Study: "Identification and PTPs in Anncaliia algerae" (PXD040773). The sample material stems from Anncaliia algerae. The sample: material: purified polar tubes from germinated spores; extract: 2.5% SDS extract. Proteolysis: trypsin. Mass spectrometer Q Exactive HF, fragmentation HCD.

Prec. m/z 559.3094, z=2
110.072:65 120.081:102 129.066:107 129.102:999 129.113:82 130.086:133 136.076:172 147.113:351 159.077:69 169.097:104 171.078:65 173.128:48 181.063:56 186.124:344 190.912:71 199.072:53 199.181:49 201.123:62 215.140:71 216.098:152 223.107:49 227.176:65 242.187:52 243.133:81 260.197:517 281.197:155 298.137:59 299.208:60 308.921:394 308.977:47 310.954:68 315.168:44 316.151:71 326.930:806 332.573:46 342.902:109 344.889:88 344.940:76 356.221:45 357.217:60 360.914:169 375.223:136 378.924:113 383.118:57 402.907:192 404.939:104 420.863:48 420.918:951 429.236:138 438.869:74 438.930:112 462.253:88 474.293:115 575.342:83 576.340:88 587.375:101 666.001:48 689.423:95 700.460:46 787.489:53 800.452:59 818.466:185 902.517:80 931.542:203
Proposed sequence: TNDSLIVDIK (99%)
Mods: none; Elemental formula: C48H84N12O18; Precursor mass error: +1.4 ppm; Backbone bonds with an ion: 8 of 9; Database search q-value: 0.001; Precursor neutral mass: 1116.604 Da; Order not shown by the fragments: T1-N2
Fragment ions: 147.113 -> y1, 260.197 -> y2, 375.223 -> y3, 474.293 -> y4, 587.375 -> y5, 700.460 -> y6, 787.489 -> y7, 902.517 -> y8, 216.098 -> b2, 129.102 -> y1-H2O, 130.086 -> y1-NH3, 242.187 -> y2-H2O, 357.217 -> y3-H2O, 199.072 -> b2-NH3